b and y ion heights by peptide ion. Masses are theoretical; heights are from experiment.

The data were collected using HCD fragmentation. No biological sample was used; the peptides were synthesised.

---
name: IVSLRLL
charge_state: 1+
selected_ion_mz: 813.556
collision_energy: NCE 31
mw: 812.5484
MZ: [213.160,300.192,401.287,569.377,682.461,700.472]
int: [240,320,140,999,230,869]
ion: ["b2","b3","y3","b5","b6","y6"]

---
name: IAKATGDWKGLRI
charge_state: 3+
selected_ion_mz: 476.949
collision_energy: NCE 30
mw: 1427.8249
MZ: [132.102,185.128,201.147,293.705,384.261,386.745,458.309,486.269,523.293,558.812,586.404,622.859,649.372,657.357,658.378,772.483,843.436,944.531,1045.579,1116.616]
int: [140,200,50,100,100,689,949,50,310,859,230,909,110,240,999,90,70,80,120,140]
ion: ["y1","b2","y3 2+","y5 2+","b4","y6 2+","y4","b9 2+","y9 2+","y10 2+","y5","y11 2+","b12 2+","b7","y12 2+","y6","b8","y8","y9","y10"]

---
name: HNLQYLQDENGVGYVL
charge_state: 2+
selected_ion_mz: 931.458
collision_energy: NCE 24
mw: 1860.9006
MZ: [231.170,365.193,493.252,628.289,656.315,656.799,706.334,721.388,734.844,769.399,816.376,865.910,897.458,1012.485,1141.527,1255.570,1312.592,1411.660,1468.682,1631.745]
int: [478,130,434,87,608,999,391,87,912,521,565,304,608,174,261,304,304,739,565,348]
ion: ["y2","b3","b4","b10 2+","b5","b11 2+","b12 2+","y7","b13 2+","b6","b14 2+","b15 2+","b7","b8","b9","b10","b11","b12","b13","b14"]

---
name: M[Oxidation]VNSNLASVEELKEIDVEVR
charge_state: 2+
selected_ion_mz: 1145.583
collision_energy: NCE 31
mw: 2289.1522
MZ: [175.119,247.111,274.187,361.154,403.230,448.186,502.298,562.229,617.325,675.313,730.409,746.350,808.430,833.382,859.452,864.973,921.994,965.510,987.547,1022.531,1100.631,1190.536,1229.674,1358.716,1457.785,1544.817,1615.854,1728.938,1842.981,1930.013]
int: [333,444,666,361,278,166,999,194,500,389,305,139,83,55,694,139,139,166,555,278,444,55,389,777,444,999,888,222,83,83]
ion: ["y1","b2","y2","b3","y3","b4","y4","b5","y5","b6","y6","b7","y14 2+","b8","y7","y15 2+","y16 2+","y17 2+","y8","y18 2+","y9","b11","y10","y11","y12","y13","y14","y15","y16","y17"]

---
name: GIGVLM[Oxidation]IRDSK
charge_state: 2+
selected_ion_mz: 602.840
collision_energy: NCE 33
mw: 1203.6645
MZ: [147.113,171.113,228.134,234.145,327.203,349.172,439.742,489.276,505.273,517.787,574.329,618.357,765.392,856.507,878.476,971.534,977.545,1034.566]
int: [719,470,799,999,290,90,360,130,270,749,549,390,529,50,979,460,130,899]
ion: ["y1","b2","b3","y2","b4","y3","y7 2+","y8 2+","y4","y9 2+","y10 2+","y5","y6","b8","y7","b9","y8","y9"]

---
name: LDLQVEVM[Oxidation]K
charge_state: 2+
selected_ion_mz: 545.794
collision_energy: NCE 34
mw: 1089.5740
MZ: [147.113,229.118,294.148,342.202,393.217,470.261,522.259,621.328,749.386,862.470,977.497]
int: [999,440,260,50,220,90,250,400,190,190,140]
ion: ["y1","b2","y2","b3","y3","b4","y4","y5","y6","y7","y8"]

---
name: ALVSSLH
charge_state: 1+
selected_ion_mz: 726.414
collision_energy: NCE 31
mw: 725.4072
MZ: [156.077,185.128,269.161,284.197,356.193,371.229,443.225,458.261,542.293,571.345,655.377]
int: [999,260,390,240,200,70,360,130,170,50,30]
ion: ["y1","b2","y2","b3","y3","b4","y4","b5","y5","b6","y6"]

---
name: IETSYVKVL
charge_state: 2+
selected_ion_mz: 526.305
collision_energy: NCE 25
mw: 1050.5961
MZ: [132.102,231.170,243.134,344.182,359.265,405.242,411.224,431.214,458.334,460.758,469.763,594.277,621.397,693.345,708.429,809.477,821.440,920.509,938.519]
int: [120,100,999,120,170,80,20,20,120,140,30,30,130,60,200,929,50,150,180]
ion: ["y1","y2","b2","b3","y3","y7 2+","b7 2+","b4","y4","b8 2+","y8 2+","b5","y5","b6","y6","y7","b7","b8","y8"]

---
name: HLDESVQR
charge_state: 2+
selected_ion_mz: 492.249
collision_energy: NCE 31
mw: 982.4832
MZ: [175.119,251.150,303.178,366.177,489.278,495.220,618.321,733.348,809.379,846.432]
int: [160,509,30,60,100,20,200,999,30,609]
ion: ["y1","b2","y2","b3","y4","b4","y5","y6","b7","y7"]

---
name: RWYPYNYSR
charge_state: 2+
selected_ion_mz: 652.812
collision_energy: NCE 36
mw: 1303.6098
MZ: [175.119,262.151,302.156,343.188,400.190,425.214,440.709,506.251,522.240,539.257,603.304,702.321,766.367,799.373,880.410,962.437,1043.473,1130.505,1148.516]
int: [839,80,90,130,120,90,40,629,170,90,40,100,350,999,699,779,130,180,849]
ion: ["y1","y2","b4 2+","b2","y6 2+","y3","b6 2+","b3","b7 2+","y4","b4","y5","b5","y6","b6","y7","b7","b8","y8"]

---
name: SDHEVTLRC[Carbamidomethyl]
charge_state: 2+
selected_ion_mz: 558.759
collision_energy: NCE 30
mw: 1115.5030
MZ: [179.048,203.066,335.150,340.125,448.234,457.729,469.168,469.738,515.243,549.281,568.236,648.350,777.392,914.451]
int: [370,40,130,370,130,999,270,160,110,450,140,599,639,60]
ion: ["y1","b2","y2","b3","y3","y7 2+","b4","b8 2+","y8 2+","y4","b5","y5","y6","y7"]

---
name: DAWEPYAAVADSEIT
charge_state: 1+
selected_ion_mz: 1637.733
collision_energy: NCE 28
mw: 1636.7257
MZ: [373.151,502.193,599.246,734.357,762.309,805.394,833.346,876.431,904.384,1003.452,1074.489,1136.547,1189.516,1265.590,1276.548,1405.591,1451.669,1518.675]
int: [70,120,50,50,100,110,430,130,969,999,320,589,120,40,120,120,50,150]
ion: ["b3","b4","b5","y7","b6","y8","b7","y9","b8","b9","b10","y11","b11","y12","b12","b13","y13","b14"]